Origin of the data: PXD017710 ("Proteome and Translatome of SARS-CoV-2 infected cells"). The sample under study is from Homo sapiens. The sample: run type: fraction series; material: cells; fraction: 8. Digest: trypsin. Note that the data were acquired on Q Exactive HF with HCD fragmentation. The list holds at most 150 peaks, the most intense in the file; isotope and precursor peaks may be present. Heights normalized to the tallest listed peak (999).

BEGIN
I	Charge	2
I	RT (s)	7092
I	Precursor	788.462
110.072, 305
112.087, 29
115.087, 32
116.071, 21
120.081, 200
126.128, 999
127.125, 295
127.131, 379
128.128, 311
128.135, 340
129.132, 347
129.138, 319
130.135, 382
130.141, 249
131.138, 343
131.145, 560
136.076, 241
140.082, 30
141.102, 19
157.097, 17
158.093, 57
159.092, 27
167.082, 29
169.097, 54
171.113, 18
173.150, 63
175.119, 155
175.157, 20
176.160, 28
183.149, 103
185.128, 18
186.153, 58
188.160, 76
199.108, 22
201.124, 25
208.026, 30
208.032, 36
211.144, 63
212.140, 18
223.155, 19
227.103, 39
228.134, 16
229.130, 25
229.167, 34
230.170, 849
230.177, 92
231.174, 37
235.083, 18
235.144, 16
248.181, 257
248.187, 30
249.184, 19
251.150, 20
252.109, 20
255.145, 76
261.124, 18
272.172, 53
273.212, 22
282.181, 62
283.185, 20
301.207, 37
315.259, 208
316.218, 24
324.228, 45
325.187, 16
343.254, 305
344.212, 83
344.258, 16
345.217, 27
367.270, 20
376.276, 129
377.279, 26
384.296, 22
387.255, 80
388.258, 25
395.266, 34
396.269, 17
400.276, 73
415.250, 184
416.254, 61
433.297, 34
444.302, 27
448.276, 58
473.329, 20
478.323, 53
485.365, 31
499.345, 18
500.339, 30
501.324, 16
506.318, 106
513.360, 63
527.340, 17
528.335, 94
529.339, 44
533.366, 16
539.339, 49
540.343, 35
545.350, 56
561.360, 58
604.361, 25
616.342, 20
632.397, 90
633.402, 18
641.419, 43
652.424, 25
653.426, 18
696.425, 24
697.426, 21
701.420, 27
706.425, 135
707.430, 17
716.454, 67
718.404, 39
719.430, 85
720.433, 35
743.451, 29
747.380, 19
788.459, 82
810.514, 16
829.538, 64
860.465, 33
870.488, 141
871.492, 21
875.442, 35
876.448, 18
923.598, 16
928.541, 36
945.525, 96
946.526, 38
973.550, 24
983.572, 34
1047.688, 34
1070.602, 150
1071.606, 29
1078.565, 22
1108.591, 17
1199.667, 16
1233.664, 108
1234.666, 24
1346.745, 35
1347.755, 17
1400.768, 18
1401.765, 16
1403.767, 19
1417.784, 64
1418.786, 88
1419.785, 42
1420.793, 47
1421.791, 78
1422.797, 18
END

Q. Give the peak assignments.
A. 175.119 -> y1; 272.172 -> y2; 616.342 -> y6; 747.380 -> y7; 860.465 -> y8; 973.550 -> y9; 1070.602 -> y10; 1233.664 -> y11; 343.254 -> b1; 506.318 -> b2; 716.454 -> b4; 829.538 -> b5; 158.093 -> y1-NH3; 255.145 -> y2-NH3; 315.259 -> a1; 478.323 -> a2; 788.459 -> parent++; 324.228 -> PIL internal; 112.087 -> imm(R-NH3); 136.076 -> imm(Y); 230.170 -> cleaved tag; 126.128 -> tag reporter; 127.125 -> tag reporter; 127.131 -> tag reporter; 128.128 -> tag reporter; 128.135 -> tag reporter; 129.132 -> tag reporter; 129.138 -> tag reporter; 130.135 -> tag reporter; 130.141 -> tag reporter; 131.138 -> tag reporter; 131.145 -> tag reporter; 231.174 -> cleaved tag iso1; 344.258 -> b1 iso1; 1071.606 -> y10 iso1; 1234.666 -> y11 iso1

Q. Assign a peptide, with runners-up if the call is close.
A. [TMT6plex]-LYPILMSSGLPR, confident
Likely co-fragmented peptide: [TMT6plex]-AFLASPEYVNLPINGNGK[TMT6plex] (3+), giving 376.276 -> y1; 433.297 -> y2; 448.276 -> b2; 561.360 -> b3; 604.361 -> y4; 632.397 -> b4; 718.404 -> y5; 719.430 -> b5; 928.541 -> y7; 945.525 -> b7; 1108.591 -> b8